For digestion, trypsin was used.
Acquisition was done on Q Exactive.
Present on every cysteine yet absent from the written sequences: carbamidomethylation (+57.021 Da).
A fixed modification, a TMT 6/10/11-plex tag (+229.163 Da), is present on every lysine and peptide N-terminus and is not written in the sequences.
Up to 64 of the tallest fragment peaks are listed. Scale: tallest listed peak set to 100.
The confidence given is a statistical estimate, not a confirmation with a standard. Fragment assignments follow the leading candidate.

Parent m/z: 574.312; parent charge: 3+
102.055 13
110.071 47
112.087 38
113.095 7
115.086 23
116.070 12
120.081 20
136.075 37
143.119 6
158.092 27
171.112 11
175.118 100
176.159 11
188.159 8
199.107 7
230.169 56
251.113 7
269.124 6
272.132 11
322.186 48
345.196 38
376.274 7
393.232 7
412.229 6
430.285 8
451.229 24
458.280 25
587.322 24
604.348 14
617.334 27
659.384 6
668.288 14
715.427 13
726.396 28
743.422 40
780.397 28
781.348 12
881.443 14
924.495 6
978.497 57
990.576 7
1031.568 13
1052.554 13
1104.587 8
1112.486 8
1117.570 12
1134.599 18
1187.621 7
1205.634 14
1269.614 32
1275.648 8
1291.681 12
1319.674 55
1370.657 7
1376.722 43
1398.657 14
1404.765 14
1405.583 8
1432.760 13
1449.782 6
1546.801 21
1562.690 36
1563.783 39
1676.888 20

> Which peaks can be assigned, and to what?
102.055 (Imm-E), 112.087 (Imm-R-NH3), 136.075 (Imm-Y), 158.092 (y1-NH3+), 171.112 (int PT-CO), 175.118 (y1+), 199.107 (int PT), 230.169 (cleaved tag), 272.132 (y2-NH3+), 345.196 (b1+), 412.229 (b5-NH3++), 430.285 (a2+), 458.280 (b2+), 587.322 (b3+), 617.334 (y5+), 715.427 (a4+), 726.396 (b4-NH3+), 743.422 (b4+), 780.397 (y6+), 881.443 (y7+), 924.495 (b6-NH3+), 978.497 (y8+), 1104.587 (b7+), 1117.570 (y9-NH3+), 1134.599 (y9+), 1187.621 (b8-H2O+), 1205.634 (b8+), 1291.681 (a9+), 1319.674 (b9+), 1376.722 (y11+), 1404.765 (a10+), 1432.760 (b10+), 1546.801 (b11+)

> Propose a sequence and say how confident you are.
DIERPTYTNLNR
Match probability: 99%

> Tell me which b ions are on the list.
b1, b2, b3, b4, b7, b8, b9, b10 and b11.

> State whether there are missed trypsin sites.
Count: 0.

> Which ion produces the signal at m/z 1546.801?
m/z 1546.801: b11+, the first 11 residues (DIERPTYTNLN), charge 1+.